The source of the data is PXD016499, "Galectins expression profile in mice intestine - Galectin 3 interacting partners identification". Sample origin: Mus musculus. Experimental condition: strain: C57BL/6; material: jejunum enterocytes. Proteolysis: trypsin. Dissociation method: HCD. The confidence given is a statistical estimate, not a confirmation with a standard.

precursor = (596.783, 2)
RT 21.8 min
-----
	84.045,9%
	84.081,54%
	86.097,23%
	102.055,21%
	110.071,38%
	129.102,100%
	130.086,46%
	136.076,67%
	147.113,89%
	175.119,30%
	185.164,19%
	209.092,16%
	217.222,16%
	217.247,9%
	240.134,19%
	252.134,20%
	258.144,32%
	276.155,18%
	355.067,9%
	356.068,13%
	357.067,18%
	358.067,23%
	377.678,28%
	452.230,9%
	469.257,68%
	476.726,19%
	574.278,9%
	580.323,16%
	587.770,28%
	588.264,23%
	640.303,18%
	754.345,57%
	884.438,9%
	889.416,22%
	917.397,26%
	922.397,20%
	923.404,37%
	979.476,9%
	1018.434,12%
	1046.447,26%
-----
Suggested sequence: (+26)-VDRNENYEK
Posterior probability: 75%
Runners-up: other (25%)
Precursor neutral mass: 1191.551 Da
Annotated peaks: Imm-E-H2O at 84.045, Imm-K-NH3 at 84.081, Imm-E at 102.055, y1-H2O at 129.102, y1-NH3 at 130.086, Imm-Y at 136.076, y1 at 147.113, y2-H2O at 258.144, y2 at 276.155, b6++ at 377.678, y7++ at 476.726, precursor-H2O++ at 587.770, precursor-NH3++ at 588.264, b5 at 640.303, b6 at 754.345, a7 at 889.416, b7 at 917.397, b8 at 1046.447